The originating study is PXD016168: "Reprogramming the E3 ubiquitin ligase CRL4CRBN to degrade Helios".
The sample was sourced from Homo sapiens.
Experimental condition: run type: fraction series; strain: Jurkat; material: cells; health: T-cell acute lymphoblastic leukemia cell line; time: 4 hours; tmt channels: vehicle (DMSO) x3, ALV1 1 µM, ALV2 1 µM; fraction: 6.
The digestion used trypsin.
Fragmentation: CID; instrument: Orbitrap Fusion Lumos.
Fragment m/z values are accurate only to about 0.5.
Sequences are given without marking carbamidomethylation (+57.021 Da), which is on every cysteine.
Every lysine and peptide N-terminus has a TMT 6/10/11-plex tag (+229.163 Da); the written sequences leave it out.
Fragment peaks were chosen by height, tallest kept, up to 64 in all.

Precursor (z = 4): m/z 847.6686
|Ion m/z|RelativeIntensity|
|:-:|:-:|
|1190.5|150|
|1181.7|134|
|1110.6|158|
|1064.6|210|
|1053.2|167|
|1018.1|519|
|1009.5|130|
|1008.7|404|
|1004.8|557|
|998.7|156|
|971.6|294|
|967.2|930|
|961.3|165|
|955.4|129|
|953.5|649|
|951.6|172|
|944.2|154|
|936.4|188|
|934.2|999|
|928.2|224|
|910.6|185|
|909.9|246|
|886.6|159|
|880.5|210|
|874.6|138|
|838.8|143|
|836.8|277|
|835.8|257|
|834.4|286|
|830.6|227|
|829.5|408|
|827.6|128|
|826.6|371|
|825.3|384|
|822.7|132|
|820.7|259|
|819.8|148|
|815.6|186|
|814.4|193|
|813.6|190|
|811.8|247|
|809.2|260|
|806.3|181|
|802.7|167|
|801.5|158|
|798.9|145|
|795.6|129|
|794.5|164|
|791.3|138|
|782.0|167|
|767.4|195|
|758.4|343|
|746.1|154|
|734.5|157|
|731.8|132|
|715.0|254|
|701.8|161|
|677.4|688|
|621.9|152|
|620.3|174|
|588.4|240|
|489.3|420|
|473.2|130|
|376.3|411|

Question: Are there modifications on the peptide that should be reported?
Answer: None.

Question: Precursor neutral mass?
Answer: 3386.645 Da, i.e. (m/z − 1.00728) × 4.

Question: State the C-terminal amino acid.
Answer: Residue: lysine (K).

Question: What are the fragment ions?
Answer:
- 376.3: y1
- 489.3: y2
- 588.4: y3
- 715.0: y10++
- 758.4: y11++
- 909.9: y14++
- 953.5: y15++
- 1018.1: y16++
- 1110.6: y18++
- 1190.5: y19++
- 874.6: y21+++
- 473.2: b3
- 620.3: b4
- 767.4: b5
- 880.5: b6
- 1008.7: b7
- 886.6: b14++
- 1009.5: b7 iso1

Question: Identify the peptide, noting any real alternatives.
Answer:
- SVGFFLQCNAESDSTSWSCHAQAVLK (confidence 99%)

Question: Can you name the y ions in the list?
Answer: y1, y2, y3, y10, y11, y14, y15, y16, y18, y19 and y21.

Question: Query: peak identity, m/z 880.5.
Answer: The peak at m/z 880.5 is assigned to b6, which represents the first 6 residues (SVGFFL), charge 1+.

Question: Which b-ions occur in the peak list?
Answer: b3, b4, b5, b6, b7 and b14.

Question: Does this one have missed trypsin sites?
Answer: No missed cleavages.